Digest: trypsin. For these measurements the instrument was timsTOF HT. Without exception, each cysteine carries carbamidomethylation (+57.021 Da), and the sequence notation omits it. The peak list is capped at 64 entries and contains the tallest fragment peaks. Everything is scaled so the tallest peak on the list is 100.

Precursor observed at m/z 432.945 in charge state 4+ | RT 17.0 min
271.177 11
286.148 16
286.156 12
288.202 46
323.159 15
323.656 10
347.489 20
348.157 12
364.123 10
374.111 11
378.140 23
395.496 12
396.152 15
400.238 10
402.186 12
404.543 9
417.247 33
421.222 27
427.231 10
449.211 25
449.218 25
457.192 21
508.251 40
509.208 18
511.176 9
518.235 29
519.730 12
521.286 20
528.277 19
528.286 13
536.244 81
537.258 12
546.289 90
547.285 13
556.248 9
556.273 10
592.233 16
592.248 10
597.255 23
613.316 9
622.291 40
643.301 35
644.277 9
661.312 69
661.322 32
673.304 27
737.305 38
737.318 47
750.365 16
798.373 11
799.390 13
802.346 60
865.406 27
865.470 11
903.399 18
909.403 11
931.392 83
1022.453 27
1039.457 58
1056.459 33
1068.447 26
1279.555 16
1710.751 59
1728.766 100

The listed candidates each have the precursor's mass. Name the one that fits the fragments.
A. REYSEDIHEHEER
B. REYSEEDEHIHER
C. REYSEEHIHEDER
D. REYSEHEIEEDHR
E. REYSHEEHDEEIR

Answer: E
Matches among the b and y ions: 4 for A, 4 for B, 6 for C, 8 for D and 15 for E.

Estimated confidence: confident
Fragment matches:
288.202 → y2+
417.247 → y3+
546.289 → y4+
661.312 → y5+
798.373 → y6+
1056.459 → y8+
597.255 → y9++
286.148 → b2+
449.211 → b3+
536.244 → b4+
673.304 → b5+
802.346 → b6+
931.392 → b7+
1068.447 → b8+
592.248 → b9++
271.177 → y2-NH3+
528.277 → y4-H2O+
643.301 → y5-H2O+
644.277 → y5-NH3+
909.403 → y7-H2O+
519.730 → y8-H2O++
518.235 → b4-H2O+
457.192 → b7-H2O++
421.222 → a3+
508.251 → a4+
903.399 → a7+
378.140 → HEE-H2O internal
396.152 → HEE internal
511.176 → EEHD internal